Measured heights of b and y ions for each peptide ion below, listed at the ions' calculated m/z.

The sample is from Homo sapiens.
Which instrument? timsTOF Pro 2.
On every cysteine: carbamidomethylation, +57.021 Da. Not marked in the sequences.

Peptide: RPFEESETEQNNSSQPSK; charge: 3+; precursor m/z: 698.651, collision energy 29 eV
[234.145, 32] "y2"
[331.198, 50] "y3"
[431.207, 42] "y8²⁺"
[438.198, 46] "b7²⁺"
[459.256, 34] "y4"
[488.722, 47] "b8²⁺"
[495.236, 30] "y9²⁺"
[530.272, 35] "b4"
[546.288, 100] "y5"
[553.243, 53] "b9²⁺"
[559.757, 46] "y10²⁺"
[610.281, 27] "y11²⁺"
[617.273, 50] "b10²⁺"
[633.320, 34] "y6"
[659.315, 33] "b5"
[674.294, 50] "b11²⁺"
[674.802, 43] "y12²⁺"
[731.316, 33] "b12²⁺"
[746.347, 31] "b6"
[747.363, 8] "y7"
[774.832, 9] "b13²⁺"
[782.840, 30] "y14²⁺"
[861.406, 8] "y8"
[875.389, 25] "b7"
[882.377, 26] "b15²⁺"
[930.903, 33] "b16²⁺"
[976.437, 18] "b8"
[989.465, 8] "y9"
[1105.480, 21] "b9"
[1118.507, 8] "y10"
[1233.538, 17] "b10"

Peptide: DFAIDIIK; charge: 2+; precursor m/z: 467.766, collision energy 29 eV
[260.197, 31] "y2"
[263.103, 15] "b2"
[334.140, 5] "b3"
[373.281, 17] "y3"
[447.224, 11] "b4"
[488.308, 34] "y4"
[562.251, 6] "b5"
[601.392, 55] "y5"
[672.429, 100] "y6"
[675.335, 5] "b6"
[819.497, 9] "y7"

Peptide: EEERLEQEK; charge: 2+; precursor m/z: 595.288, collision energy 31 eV
[259.092, 74] "b2"
[276.155, 100] "y2"
[388.135, 35] "b3"
[404.214, 35] "y3"
[533.257, 52] "y4"
[646.341, 97] "y5"
[657.320, 82] "b5"
[786.363, 61] "b6"
[802.442, 77] "y6"
[914.421, 16] "b7"
[931.484, 18] "y7"
[1043.464, 34] "b8"

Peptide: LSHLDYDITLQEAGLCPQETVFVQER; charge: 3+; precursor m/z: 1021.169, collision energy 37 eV
[304.162, 37] "y2"
[432.220, 80] "y3"
[531.289, 68] "y4"
[568.291, 99] "y9²⁺"
[586.303, 31] "b10²⁺"
[616.817, 51] "y10²⁺"
[678.357, 51] "y5"
[696.832, 100] "y11²⁺"
[714.854, 68] "b12²⁺"
[777.425, 49] "y6"
[778.883, 34] "b14²⁺"
[781.885, 39] "y13²⁺"
[835.425, 56] "b15²⁺"
[878.473, 45] "y7"
[915.441, 63] "b16²⁺"
[957.468, 48] "b8"
[1092.518, 54] "b19²⁺"
[1192.576, 55] "b21²⁺"
[1232.627, 32] "y10"
[1266.110, 85] "b22²⁺"
[1315.644, 15] "b23²⁺"

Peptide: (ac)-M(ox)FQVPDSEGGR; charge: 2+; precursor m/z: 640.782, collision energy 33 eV
[289.162, 21] "y3"
[337.122, 13] "b2"
[465.180, 39] "b3"
[505.237, 25] "y5"
[564.249, 18] "b4"
[620.263, 10] "y6"
[717.316, 100] "y7"
[816.385, 20] "y8"
[944.443, 8] "y9"
[1091.512, 11] "y10"

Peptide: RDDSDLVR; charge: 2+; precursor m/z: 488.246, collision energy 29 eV
[272.135, 15] "b2"
[274.187, 48] "y2"
[387.162, 67] "b3"
[387.271, 52] "y3"
[474.194, 32] "b4"
[589.221, 100] "b5"
[589.330, 14] "y5"
[702.305, 79] "b6"
[704.357, 48] "y6"
[801.374, 25] "b7"
[819.384, 18] "y7"

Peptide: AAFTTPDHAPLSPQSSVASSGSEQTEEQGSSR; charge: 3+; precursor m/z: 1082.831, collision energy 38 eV
[262.151, 65] "y2"
[290.150, 65] "b3"
[332.156, 34] "y6²⁺"
[349.183, 76] "y3"
[406.204, 85] "y4"
[492.245, 49] "b5"
[534.263, 100] "y5"
[619.268, 69] "y11²⁺"
[653.825, 36] "b13²⁺"
[663.306, 58] "y6"
[717.854, 41] "b14²⁺"
[734.811, 62] "y14²⁺"
[770.330, 28] "y15²⁺"
[792.348, 47] "y7"
[804.886, 53] "b16²⁺"
[854.420, 64] "b17²⁺"
[889.939, 61] "b18²⁺"
[893.396, 64] "y8"
[912.421, 18] "b9"
[933.455, 16] "b19²⁺"
[1005.482, 65] "b21²⁺"
[1019.451, 30] "y20²⁺"
[1021.454, 15] "y9"
[1048.998, 32] "b22²⁺"
[1062.967, 15] "y21²⁺"
[1150.497, 41] "y10"
[1177.548, 47] "b24²⁺"
[1209.590, 28] "b12"
[1292.594, 47] "b26²⁺"
[1381.583, 15] "y13"
[1638.720, 31] "y16"